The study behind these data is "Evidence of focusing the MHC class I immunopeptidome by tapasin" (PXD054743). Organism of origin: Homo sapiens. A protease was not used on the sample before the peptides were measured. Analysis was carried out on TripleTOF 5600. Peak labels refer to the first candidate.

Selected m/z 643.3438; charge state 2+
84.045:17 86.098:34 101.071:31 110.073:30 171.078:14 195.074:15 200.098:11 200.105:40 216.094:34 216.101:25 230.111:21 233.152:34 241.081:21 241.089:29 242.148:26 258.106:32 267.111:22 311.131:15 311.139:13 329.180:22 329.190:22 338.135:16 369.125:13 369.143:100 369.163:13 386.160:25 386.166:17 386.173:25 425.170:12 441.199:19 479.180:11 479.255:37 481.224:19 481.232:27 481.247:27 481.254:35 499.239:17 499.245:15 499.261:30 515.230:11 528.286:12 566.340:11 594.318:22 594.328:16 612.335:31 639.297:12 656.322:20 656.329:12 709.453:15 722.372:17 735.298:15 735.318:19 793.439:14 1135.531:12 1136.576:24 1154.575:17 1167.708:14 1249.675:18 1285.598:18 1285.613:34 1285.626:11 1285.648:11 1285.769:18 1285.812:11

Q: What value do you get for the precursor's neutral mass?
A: From (m/z − 1.00728) × 2 we get 1284.673 Da.

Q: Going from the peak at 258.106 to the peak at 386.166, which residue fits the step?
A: Between the peaks lies a gap of 128.060, matching glutamine (Q), for which the residue mass is 128.059.

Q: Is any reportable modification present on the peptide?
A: No modifications to list.

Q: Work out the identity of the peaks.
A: 233.152 is y2 +TL, 258.106 is b2 +QE, 386.166 is b3 +Q, 499.245 is b4 +L, 612.335 is b5 +I, 1154.575 is b10, 329.180 is y3-H2O, 528.286 is y5-H2O, 656.329 is y6-H2O, 241.081 is b2-NH3, 369.143 is b3-NH3, 481.247 is b4-H2O, 594.328 is b5-H2O, 722.372 is b6-H2O, 1136.576 is b10-H2O, 101.071 is a1, 230.111 is a2, 84.045 is imm E-H2O, 86.098 is imm L/I

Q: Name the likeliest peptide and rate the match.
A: QEQLIQAQNTL (high, 99%)